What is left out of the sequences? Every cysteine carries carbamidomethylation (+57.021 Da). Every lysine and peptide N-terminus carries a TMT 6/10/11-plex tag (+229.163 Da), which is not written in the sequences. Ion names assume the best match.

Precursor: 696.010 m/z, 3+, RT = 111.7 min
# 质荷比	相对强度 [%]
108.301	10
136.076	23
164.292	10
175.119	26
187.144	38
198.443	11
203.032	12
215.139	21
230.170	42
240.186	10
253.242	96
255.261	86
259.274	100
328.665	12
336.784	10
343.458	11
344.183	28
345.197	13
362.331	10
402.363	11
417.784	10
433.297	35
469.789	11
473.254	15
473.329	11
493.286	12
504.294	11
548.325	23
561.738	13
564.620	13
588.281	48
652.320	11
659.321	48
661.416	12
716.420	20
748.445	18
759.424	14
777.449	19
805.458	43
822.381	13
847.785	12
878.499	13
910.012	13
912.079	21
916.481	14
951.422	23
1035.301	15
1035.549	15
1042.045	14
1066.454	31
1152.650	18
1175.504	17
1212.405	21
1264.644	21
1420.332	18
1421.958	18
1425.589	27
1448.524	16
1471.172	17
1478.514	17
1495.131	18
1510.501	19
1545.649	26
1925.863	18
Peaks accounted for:
136.076 → Y immonium
175.119 → y1
230.170 → cleaved tag
345.197 → b1
473.254 → b2
588.281 → b3
659.321 → b4
661.416 → y3
759.424 → y4-NH3
822.381 → b5
951.422 → b6
1066.454 → b7
1264.644 → y8
1425.589 → b10
Potential peptides:
- DQDAYEDMIDEKR 0.99
Mods: only the fixed ones
Calculated mass: 2085.0090 Da
Intensity explained: 25%
Protein match: Coiled-coil domain-containing protein 39 (MGAL_10B087466, A0A8B6DXB5)
Organism: Mytilus galloprovincialis
Neutral mass: 2085.008 Da

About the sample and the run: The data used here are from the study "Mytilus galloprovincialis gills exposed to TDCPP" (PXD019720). Biological source: Mytilus galloprovincialis. Experimental condition: run type: fraction series; material: gills; mixed conditions: control, solvent control (acetone) and TDCPP 10 µg/L at 7 and 28 days; extract: high pH reversed-phase peptide fraction; fraction: fraction 1. The protein sample was treated with trypsin for digestion. Acquisition instrument: LTQ Orbitrap Elite.